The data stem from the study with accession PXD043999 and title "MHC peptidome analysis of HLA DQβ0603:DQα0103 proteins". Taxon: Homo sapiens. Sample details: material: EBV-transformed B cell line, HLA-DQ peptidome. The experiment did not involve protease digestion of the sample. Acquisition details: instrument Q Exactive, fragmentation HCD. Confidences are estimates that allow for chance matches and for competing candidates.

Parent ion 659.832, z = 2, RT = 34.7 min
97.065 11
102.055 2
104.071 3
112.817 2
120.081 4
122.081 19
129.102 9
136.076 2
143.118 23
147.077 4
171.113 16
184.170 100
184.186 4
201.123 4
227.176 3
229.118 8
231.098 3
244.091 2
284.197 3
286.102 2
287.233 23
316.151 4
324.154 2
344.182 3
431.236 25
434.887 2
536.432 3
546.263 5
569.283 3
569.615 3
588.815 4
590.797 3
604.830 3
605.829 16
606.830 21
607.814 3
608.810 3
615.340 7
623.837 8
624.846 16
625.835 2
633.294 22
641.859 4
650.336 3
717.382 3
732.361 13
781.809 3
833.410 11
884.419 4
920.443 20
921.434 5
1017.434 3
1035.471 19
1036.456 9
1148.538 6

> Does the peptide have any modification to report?
No modifications to list.

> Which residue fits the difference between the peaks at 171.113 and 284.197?
The spacing comes out at 113.084. That corresponds to leucine or isoleucine (L/I), residue mass 113.084.

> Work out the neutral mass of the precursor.
It comes to 1317.649 Da, via (m/z − 1.00728) × 2.

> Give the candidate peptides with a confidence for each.
GIIDSTVSDQRQ
Probability: 99%

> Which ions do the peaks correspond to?
143.118,a(2)
147.077,y(1)
171.113,b(2)
284.197,b(3)
316.151,int IDS
431.236,y(3)
546.263,y(4)
633.294,y(5)
732.361,y(6)
833.410,y(7)
920.443,y(8)
1035.471,y(9)